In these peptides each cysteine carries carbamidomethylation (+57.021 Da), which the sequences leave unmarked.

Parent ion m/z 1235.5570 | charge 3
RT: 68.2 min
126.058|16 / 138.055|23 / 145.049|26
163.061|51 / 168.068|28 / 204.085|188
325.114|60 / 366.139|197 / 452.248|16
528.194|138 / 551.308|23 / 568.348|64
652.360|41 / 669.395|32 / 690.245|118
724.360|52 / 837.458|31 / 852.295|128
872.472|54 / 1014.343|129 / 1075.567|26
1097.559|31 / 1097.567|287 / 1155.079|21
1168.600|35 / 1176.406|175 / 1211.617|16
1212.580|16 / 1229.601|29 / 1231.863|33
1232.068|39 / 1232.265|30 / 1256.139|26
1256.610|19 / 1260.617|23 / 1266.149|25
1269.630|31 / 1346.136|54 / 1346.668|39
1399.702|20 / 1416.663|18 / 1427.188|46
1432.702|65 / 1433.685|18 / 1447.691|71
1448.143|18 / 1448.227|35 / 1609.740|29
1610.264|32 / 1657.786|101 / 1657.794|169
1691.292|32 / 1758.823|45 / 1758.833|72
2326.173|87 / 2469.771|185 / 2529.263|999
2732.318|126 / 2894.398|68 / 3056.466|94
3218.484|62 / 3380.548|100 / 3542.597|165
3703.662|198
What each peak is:
ion	m/z
y6	724.360
y7 +L	837.458
y9 +PY	1097.559
y10 +A	1168.600
y11 +T	1269.630
y12 +M[Oxidation]	1416.663
y15 +PGS	1657.786
y16 +T	1758.833
b6	568.348
b7 +T	669.395
b13	1229.601
b6-NH3	551.308
b7-NH3	652.360
b13-H2O	1211.617
b13-NH3	1212.580
oxonium HexNAc fragment	138.055
oxonium HexNAc-2H2O	168.068
oxonium HexNAc	204.085
oxonium HexHexNAc	366.139
oxonium Hex2HexNAc	528.194
Y3++	1447.691
Y5++	1609.740
Y0	2326.173
Y1	2529.263
Y2	2732.318
Y3	2894.398
Y4	3056.466
Y5	3218.484
Proposed peptides: {"VAVAN[Glycan:HexNAc2Hex6]ITPGSM[Oxidation]TAPYLNTQSFK": "90%"}
Molecular formula: C155H250N28O73S | Theoretical neutral mass: 3703.6432 Da | Mass error: +1.6 ppm | Residues the ladder does not order: V1-I6, P8-S10, P14-Y15, N17-K22

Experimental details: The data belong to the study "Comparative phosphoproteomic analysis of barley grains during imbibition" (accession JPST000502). The study asks how after-ripening, which reduces grain dormancy, changes phosphosignaling in barley embryos during water imbibition. Freshly harvested and after-ripened half-grains were imbibed for 0, 1, 3 and 10 h, and the phosphoproteomes of the dissected embryos were compared. Experimental condition: organism: Hordeum vulgare; strain: Golden Promise; material: embryo; extract: phosphopeptide enrichment (HAMMOC, titania). Cleaved with trypsin. The instrument in this experiment was TripleTOF 5600.